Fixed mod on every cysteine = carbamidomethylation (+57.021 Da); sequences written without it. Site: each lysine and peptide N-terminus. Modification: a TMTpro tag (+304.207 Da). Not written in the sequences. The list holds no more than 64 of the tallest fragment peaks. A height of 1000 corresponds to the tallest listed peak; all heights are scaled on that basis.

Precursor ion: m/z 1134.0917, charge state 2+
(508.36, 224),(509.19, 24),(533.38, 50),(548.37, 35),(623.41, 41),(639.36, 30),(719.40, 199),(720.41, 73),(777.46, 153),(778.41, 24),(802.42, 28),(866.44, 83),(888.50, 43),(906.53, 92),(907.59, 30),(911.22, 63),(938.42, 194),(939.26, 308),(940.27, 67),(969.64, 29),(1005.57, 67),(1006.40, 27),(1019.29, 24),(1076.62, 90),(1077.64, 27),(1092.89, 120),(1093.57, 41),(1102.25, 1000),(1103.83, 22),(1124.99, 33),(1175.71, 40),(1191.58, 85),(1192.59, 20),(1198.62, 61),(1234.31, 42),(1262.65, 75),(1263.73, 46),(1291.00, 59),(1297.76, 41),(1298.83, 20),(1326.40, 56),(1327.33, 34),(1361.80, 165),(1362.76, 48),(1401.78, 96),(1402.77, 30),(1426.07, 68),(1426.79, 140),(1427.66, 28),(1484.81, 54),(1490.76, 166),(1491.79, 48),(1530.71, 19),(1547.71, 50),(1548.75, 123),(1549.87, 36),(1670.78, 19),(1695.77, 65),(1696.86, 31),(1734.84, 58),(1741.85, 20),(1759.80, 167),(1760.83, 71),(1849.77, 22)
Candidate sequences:
- LDADM[Oxidation]PEVAVEGPN[Deamidated]GK (very strong)
Chemical formula: C85[13C]14H161N19[15N]4O34S
Mass error: +1.8 ppm
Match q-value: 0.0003
Protein: Neuroblast differentiation-associated protein AHNAK (AHNAK, Q09666)
Protein positions: 2353-2368
Taxon: Homo sapiens
Neutral mass: 2266.169 Da
Fragment assignments: y2 508.36, y2 isotope 509.19, b2 533.38, y3 623.41, b4 719.40, y4 720.41, y5 777.46, y5 isotope 778.41, b5 866.44, y6-H2O 888.50, y6 906.53, y6 isotope 907.59, y7 1005.57, y7 isotope 1006.40, y8 1076.62, y8 isotope 1077.64, y9 1175.71, b8 1191.58, b8 isotope 1192.59, b9 1262.65, b9 isotope 1263.73, b10 1361.80, b10 isotope 1362.76, y11 1401.78, y11 isotope 1402.77, b11 1490.76, b11 isotope 1491.79, b12 1547.71, y12 1548.75, y12 isotope 1549.87, y14 1734.84, b14-H2O 1741.85, b14 1759.80, b14 isotope 1760.83, y15 1849.77

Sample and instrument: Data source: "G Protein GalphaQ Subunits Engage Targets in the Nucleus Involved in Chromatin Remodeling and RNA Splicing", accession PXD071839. The sample originates from Homo sapiens. Recorded for this sample: strain: HEK293A; material: cells; extract: streptavidin pulldown of biotinylated proteins; multiplexed conditions: Galphaq(Q209L)-TurboID, Galphaq(wild type)-TurboID, TurboID-CaaX control. The digestion used trypsin. MS/MS on Orbitrap Fusion, fragmentation by CID. Fragment masses are of low resolution, good to about 0.5 m/z.